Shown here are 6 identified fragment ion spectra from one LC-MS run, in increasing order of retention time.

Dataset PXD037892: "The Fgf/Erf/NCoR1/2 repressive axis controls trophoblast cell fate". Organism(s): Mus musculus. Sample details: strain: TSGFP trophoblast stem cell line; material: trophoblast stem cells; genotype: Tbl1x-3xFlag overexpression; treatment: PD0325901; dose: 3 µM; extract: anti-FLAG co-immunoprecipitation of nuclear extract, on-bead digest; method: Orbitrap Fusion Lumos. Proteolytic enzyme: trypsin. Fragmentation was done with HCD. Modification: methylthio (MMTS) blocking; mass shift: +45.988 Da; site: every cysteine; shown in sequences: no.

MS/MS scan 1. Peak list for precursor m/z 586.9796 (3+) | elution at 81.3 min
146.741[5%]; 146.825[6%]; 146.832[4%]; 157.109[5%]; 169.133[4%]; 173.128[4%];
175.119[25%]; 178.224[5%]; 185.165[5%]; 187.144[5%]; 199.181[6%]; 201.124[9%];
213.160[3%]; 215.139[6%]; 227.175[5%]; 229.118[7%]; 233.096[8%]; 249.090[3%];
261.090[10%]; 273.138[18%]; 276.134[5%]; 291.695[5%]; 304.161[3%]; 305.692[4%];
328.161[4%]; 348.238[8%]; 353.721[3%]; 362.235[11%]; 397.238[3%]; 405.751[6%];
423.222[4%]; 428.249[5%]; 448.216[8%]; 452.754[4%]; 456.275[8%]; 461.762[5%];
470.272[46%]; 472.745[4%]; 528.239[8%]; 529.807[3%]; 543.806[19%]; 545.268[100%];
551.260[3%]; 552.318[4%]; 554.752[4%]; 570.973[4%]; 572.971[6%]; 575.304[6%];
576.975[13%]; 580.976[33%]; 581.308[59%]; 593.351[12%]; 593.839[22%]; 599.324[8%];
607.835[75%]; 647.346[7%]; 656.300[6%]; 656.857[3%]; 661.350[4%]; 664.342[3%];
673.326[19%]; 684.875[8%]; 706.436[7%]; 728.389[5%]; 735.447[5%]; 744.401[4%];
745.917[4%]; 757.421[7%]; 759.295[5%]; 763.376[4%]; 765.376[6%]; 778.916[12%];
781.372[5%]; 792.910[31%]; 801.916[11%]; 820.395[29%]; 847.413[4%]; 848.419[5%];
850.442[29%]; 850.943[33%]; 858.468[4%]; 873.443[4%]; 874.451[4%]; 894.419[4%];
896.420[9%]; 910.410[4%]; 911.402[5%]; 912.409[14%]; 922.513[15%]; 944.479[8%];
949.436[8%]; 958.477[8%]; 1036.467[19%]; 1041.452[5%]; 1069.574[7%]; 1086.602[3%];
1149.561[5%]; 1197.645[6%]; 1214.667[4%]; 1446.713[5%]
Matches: {"RRPSLLSEFQPGSER": "99%"}
Monoisotopic mass: 1757.9173 Da
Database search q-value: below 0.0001
Measured neutral mass: 1757.917 Da
Assigned peaks: 157.109 [b2++], 173.128 [SL-CO internal], 175.119 [y1], 199.181 [LL-CO internal], 201.124 [SL internal], 227.175 [LL internal], 273.138 [y5++], 276.134 [FQ internal], 304.161 [y2], 305.692 [b5++], 328.161 [y6-H2O++], 353.721 [b6-NH3++], 362.235 [b6++], 397.238 [b7-NH3++], 405.751 [b7++], 448.216 [y4], 461.762 [b8-NH3++], 470.272 [b8++], 528.239 [y5-NH3], 543.806 [b9++], 545.268 [y5], 580.976 [prec-H2O+++], 581.308 [prec-NH3+++], 593.351 [b5-NH3], 599.324 [b10-NH3++], 607.835 [b10++], 656.300 [y6-NH3], 673.326 [y6], 684.875 [b12++], 706.436 [b6-NH3], 728.389 [b13++], 792.910 [b14++], 801.916 [y14++], 820.395 [y7], 922.513 [b8-NH3], 949.436 [y8], 1036.467 [y9], 1069.574 [b9-NH3], 1086.602 [b9], 1149.561 [y10], 1197.645 [b10-NH3], 1214.667 [b10], 1446.713 [y13]

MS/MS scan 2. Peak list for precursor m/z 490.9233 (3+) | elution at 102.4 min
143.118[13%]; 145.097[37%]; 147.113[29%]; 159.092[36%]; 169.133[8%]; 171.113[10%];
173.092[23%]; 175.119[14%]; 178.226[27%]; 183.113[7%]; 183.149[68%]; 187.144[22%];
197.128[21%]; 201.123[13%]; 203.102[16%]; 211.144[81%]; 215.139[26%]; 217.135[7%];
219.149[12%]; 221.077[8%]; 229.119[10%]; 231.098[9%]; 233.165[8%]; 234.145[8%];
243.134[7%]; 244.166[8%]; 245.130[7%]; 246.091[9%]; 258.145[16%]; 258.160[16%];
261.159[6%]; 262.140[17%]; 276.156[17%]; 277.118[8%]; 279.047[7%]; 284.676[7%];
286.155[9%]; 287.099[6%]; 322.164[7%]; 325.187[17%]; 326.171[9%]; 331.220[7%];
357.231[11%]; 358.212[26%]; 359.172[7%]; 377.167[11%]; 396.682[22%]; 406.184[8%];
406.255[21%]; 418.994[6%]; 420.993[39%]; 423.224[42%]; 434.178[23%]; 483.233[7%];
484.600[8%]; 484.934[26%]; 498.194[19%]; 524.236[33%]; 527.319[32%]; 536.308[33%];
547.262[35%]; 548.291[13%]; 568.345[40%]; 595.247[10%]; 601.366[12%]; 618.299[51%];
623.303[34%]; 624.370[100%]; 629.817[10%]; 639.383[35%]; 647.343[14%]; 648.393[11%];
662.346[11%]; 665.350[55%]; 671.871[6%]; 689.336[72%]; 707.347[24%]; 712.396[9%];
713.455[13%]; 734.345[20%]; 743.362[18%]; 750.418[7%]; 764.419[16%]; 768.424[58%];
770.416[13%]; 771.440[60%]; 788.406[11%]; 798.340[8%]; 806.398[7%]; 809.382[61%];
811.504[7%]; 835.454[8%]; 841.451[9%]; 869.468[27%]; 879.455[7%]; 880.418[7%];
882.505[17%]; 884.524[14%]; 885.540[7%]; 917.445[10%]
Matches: {"EANHLAAVEIFEK": "99%"}
Monoisotopic mass: 1469.7514 Da
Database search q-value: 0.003
Measured neutral mass: 1469.748 Da
Assigned peaks: 147.113 [y1], 173.092 [a2], 258.145 [y2-H2O], 276.156 [y2], 423.224 [y3], 434.178 [b4-H2O], 536.308 [y4], 547.262 [b5-H2O], 618.299 [b6-H2O], 647.343 [y5-H2O], 665.350 [y5], 689.336 [b7-H2O], 707.347 [b7], 764.419 [y6], 788.406 [b8-H2O], 835.454 [y7], 917.445 [b9-H2O]
Likely co-fragmented peptide: TAWVFDDK [z=2] - 262.140 [y2], 359.172 [b3], 377.167 [y3], 524.236 [y4], 623.303 [y5], 809.382 [y6], 880.418 [y7]

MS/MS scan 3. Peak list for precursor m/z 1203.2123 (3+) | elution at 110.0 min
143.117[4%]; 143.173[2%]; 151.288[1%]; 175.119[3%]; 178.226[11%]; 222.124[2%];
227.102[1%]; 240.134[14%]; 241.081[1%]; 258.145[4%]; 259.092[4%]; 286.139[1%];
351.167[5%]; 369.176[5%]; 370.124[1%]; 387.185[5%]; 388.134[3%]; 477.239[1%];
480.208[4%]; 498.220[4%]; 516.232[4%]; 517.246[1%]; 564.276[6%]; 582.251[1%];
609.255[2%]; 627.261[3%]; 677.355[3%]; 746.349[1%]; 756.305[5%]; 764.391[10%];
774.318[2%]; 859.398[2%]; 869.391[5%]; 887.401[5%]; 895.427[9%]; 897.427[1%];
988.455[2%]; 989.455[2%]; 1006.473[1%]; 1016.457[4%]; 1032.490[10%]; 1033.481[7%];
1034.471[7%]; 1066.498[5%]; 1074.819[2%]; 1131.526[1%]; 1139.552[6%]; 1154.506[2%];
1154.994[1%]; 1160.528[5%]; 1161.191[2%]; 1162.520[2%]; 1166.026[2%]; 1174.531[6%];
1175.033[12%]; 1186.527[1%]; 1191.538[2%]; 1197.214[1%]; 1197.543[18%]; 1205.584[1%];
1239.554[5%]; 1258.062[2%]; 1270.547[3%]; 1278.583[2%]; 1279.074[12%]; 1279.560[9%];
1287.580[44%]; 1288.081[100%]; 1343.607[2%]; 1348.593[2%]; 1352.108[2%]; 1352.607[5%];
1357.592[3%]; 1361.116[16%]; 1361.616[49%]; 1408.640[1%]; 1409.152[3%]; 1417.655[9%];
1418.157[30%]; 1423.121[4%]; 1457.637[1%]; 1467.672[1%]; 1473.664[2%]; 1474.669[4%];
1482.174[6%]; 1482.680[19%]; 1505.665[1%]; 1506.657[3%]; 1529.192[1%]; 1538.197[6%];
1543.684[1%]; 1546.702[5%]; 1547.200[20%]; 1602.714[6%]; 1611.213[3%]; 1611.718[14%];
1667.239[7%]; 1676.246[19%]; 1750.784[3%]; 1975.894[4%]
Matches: {"EKEEEELFPESERPEMLSEQEHMSISGSSAR": "99%"}
Monoisotopic mass: 3606.6090 Da
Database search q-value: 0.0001
Measured neutral mass: 3606.615 Da
Assigned peaks: 175.119 [y1], 227.102 [PE internal], 240.134 [b2-H2O], 241.081 [EE-H2O internal], 258.145 [b2], 259.092 [EE internal], 369.176 [b3-H2O], 370.124 [EEE-H2O internal], 387.185 [b3], 388.134 [EEE internal], 477.239 [y5], 498.220 [b4-H2O], 516.232 [b4], 564.276 [y6], 627.261 [b5-H2O], 677.355 [y7], 756.305 [b6-H2O], 764.391 [y8], 774.318 [b6], 869.391 [b7-H2O], 887.401 [b7], 895.427 [y9], 988.455 [y18++], 1006.473 [a8], 1016.457 [b8-H2O], 1032.490 [y10], 1034.471 [b8], 1066.498 [y19++], 1131.526 [b9], 1166.026 [y21-NH3++], 1174.531 [y21++], 1175.033 [y21++ isotope], 1197.214 [prec-H2O+++], 1197.543 [prec-NH3+++], 1278.583 [y23-H2O++], 1279.074 [y23-NH3++], 1279.560 [b21-H2O++], 1287.580 [y23++], 1288.081 [y23++ isotope], 1348.593 [b22-NH3++], 1352.108 [y24-H2O++], 1352.607 [y24-NH3++], 1361.116 [y24++], 1361.616 [y24++ isotope], 1408.640 [y25-H2O++], 1409.152 [y25-NH3++], 1417.655 [y25++], 1457.637 [b24-NH3++], 1473.664 [y26-NH3++], 1482.174 [y26++], 1482.680 [y26++ isotope], 1505.665 [y14], 1538.197 [y27-NH3++], 1546.702 [y27++], 1602.714 [y28-NH3++], 1611.213 [y28++], 1667.239 [y29-NH3++], 1975.894 [y18]

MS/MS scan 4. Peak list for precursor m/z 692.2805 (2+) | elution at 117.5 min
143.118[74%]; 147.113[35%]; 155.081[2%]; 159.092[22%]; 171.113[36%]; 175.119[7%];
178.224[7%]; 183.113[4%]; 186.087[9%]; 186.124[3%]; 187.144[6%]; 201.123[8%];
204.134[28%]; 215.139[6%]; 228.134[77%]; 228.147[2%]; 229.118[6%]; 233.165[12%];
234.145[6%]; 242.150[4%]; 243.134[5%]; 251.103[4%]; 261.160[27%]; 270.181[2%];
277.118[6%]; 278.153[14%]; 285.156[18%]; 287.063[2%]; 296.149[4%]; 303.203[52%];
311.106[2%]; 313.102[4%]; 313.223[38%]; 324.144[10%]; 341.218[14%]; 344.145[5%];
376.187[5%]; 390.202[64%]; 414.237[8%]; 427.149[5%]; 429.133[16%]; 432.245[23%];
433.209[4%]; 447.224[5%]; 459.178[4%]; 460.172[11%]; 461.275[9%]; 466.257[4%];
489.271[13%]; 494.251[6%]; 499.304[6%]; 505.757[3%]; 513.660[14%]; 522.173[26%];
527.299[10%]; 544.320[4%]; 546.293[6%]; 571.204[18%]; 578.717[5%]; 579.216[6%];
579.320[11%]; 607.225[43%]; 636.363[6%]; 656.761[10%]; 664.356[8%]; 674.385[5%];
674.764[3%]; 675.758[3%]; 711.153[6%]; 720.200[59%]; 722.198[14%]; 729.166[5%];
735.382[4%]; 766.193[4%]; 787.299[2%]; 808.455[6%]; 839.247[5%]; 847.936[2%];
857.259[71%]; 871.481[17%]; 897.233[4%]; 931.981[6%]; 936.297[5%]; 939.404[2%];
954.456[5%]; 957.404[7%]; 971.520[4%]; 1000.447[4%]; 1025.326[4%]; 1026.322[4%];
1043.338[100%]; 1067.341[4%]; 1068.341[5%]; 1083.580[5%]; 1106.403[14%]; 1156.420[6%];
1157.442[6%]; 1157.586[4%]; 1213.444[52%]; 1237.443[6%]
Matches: {"AVGIWHCGSCMK": "99%"}
Monoisotopic mass: 1382.5426 Da
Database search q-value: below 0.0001
Measured neutral mass: 1382.546 Da
Assigned peaks: 143.118 [a2], 147.113 [y1], 159.092 [immonium W], 171.113 [b2], 228.134 [b3], 270.181 [VGI internal], 278.153 [y2], 287.063 [HC internal], 296.149 [WH-CO internal], 313.223 [a4], 324.144 [WH internal], 341.218 [b4], 427.149 [y3], 429.133 [y7++], 494.251 [GIWH internal], 499.304 [a5], 513.660 [y8-NH3++], 522.173 [y8++], 527.299 [b5], 571.204 [y5], 578.717 [y9++], 579.216 [y9++ isotope], 607.225 [y10++], 636.363 [a6], 656.761 [y11++], 664.356 [b6], 720.200 [y6], 839.247 [y7-H2O], 857.259 [y7], 939.404 [b9-H2O], 957.404 [b9], 1025.326 [y8-H2O], 1026.322 [y8-H2O isotope], 1043.338 [y8], 1106.403 [b10], 1156.420 [y9], 1213.444 [y10], 1237.443 [b11]

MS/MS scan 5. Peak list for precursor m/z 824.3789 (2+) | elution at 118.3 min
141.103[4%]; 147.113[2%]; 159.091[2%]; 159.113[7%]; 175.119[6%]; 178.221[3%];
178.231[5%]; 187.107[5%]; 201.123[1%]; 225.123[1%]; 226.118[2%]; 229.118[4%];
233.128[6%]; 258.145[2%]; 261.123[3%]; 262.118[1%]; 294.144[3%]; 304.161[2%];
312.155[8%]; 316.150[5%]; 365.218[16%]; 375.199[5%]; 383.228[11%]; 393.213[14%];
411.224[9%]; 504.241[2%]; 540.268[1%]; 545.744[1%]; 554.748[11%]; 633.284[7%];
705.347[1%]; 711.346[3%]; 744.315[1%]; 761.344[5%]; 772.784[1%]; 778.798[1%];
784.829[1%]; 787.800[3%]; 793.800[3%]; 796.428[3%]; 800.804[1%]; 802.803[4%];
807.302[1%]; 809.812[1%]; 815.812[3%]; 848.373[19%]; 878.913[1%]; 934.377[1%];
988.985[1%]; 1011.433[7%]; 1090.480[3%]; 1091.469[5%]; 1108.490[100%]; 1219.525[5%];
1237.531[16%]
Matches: {"(-17.03)-QLSVEPYSQEEAER": "99%"}
Monoisotopic mass: 1646.7424 Da
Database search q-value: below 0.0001
Measured neutral mass: 1646.743 Da
Assigned peaks: 159.113 [SV-CO internal], 175.119 [y1], 187.107 [SV internal], 201.123 [LS internal], 225.123 [b2], 229.118 [VE internal], 233.128 [PY-CO internal], 261.123 [PY internal], 294.144 [b3-H2O], 304.161 [y2], 312.155 [b3], 316.150 [SVE internal], 375.199 [y3], 383.228 [a4], 393.213 [b4-H2O], 411.224 [b4], 504.241 [y4], 540.268 [b5], 545.744 [y9-H2O++], 554.748 [y9++], 633.284 [y5], 744.315 [y6-NH3], 761.344 [y6], 848.373 [y7], 1011.433 [y8], 1090.480 [y9-H2O], 1091.469 [y9-NH3], 1108.490 [y9], 1219.525 [y10-H2O], 1237.531 [y10]

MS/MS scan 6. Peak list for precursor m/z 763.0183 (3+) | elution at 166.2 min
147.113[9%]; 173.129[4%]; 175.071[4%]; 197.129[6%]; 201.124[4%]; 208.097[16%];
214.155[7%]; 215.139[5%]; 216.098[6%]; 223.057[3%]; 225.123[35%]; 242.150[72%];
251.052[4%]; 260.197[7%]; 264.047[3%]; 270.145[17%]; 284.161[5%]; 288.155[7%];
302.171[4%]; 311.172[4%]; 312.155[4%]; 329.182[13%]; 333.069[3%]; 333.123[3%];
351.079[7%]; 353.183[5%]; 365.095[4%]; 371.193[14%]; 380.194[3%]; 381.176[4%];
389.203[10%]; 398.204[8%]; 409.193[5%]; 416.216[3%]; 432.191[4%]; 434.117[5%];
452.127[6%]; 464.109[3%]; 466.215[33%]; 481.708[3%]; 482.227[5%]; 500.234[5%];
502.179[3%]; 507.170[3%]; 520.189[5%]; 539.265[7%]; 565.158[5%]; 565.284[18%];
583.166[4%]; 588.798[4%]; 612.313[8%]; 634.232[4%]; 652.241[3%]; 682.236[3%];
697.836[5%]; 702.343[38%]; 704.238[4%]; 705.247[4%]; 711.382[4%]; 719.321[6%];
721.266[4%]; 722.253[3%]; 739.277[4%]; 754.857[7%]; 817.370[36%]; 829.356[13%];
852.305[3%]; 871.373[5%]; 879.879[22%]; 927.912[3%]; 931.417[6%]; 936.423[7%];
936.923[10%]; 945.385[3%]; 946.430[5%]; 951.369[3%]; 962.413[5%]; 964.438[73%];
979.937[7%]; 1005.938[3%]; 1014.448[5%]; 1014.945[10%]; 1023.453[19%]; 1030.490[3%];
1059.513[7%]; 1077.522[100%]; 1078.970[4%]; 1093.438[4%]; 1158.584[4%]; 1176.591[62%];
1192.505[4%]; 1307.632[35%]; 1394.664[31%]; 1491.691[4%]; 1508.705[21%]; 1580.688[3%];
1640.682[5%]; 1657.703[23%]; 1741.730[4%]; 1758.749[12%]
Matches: {"LQSSLTCNSMVLFDHVGCLK": "99%"}
Monoisotopic mass: 2286.0339 Da
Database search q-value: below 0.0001
Measured neutral mass: 2286.033 Da
Assigned peaks: 147.113 [y1], 173.129 [SL-CO internal], 175.071 [SS internal], 197.129 [LT-H2O internal], 201.124 [SL internal], 214.155 [a2], 215.139 [LT internal], 216.098 [QS internal], 223.057 [TC-CO internal], 225.123 [b2-NH3], 242.150 [b2], 251.052 [TC internal], 260.197 [y2], 264.047 [CN internal], 270.145 [SSL-H2O internal], 284.161 [SLT-H2O internal], 288.155 [SSL internal], 302.171 [SLT internal], 311.172 [b3-H2O], 312.155 [b3-NH3], 329.182 [b3], 333.069 [CNS-H2O internal], 333.123 [NSM internal], 351.079 [CNS internal], 365.095 [TCN internal], 389.203 [SSLT internal], 398.204 [b4-H2O], 409.193 [y3], 416.216 [b4], 432.191 [NSMV internal], 452.127 [TCNS internal], 466.215 [y4], 539.265 [y9++], 565.284 [y5], 588.798 [y10++], 697.836 [y12++], 702.343 [y6], 754.857 [y13++], 817.370 [y7], 829.356 [y14++], 871.373 [y15-NH3++], 879.879 [y15++], 927.912 [y16-NH3++], 931.417 [b17-NH3++], 936.423 [y16++], 936.923 [y16++ isotope], 946.430 [y8-H2O], 962.413 [b9-H2O], 964.438 [y8], 979.937 [y17++], 1014.945 [y18-NH3++], 1023.453 [y18++], 1059.513 [y9-H2O], 1077.522 [y9], 1078.970 [y19-NH3++], 1158.584 [y10-H2O], 1176.591 [y10], 1307.632 [y11], 1394.664 [y12], 1491.691 [y13-NH3], 1508.705 [y13], 1640.682 [y14-NH3], 1657.703 [y14], 1741.730 [y15-NH3], 1758.749 [y15]